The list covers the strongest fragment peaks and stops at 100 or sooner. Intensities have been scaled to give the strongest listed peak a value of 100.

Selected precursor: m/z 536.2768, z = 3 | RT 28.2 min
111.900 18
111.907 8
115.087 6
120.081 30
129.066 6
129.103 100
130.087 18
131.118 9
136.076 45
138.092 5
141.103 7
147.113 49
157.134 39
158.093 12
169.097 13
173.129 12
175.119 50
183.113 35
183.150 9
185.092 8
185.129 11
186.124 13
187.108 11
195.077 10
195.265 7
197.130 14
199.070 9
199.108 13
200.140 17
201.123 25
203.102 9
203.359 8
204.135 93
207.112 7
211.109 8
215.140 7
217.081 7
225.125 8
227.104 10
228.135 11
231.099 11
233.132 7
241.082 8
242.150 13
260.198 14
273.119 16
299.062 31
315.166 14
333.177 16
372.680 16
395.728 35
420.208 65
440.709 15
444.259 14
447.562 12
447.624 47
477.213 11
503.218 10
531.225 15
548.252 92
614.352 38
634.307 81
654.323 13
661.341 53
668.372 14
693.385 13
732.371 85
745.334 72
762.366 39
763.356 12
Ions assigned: 147.113 is y1, 204.135 is y2, 333.177 is y3, 420.208 is y4, 634.307 is y6, 762.366 is y7, 477.213 is b4, 548.252 is b5, 661.341 is b6, 732.371 is b7, 129.103 is y1-H2O, 130.087 is y1-NH3, 186.124 is y2-H2O, 187.108 is y2-NH3, 315.166 is y3-H2O, 745.334 is y7-NH3, 372.680 is y7-H2O++, 531.225 is b5-NH3, 668.372 is b7-CH4SO, 157.134 is int AL-CO, 185.129 is int AL, 199.070 is int SE-H2O, 200.140 is int QV-CO, 217.081 is int SE, 228.135 is int QV, 242.150 is int IQ, 273.119 is int SNA
Best hit: KM(ox)SNALAIQVDSEGK (99%)
Modified residues: oxidation on M2
Elemental formula: C66H115N19O25S
Calculated mass: 1605.8032 Da
Mass error: +3.3 ppm
Backbone bonds with an ion: 10 of 14
Stretches of unproven order: K1-N4, V10-D11

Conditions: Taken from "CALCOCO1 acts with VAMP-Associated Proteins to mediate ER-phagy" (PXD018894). The sample is from Homo sapiens. Sample details: strain: Flp-In T-REx HEK293; material: cell lysate; genotype: stable expression of EGFP-CALCOCO1; treatment: bait: EGFP-CALCOCO1; extract: GFP immunoprecipitate. Proteins were proteolysed with trypsin. Recorded with HCD fragmentation (instrument: Q Exactive).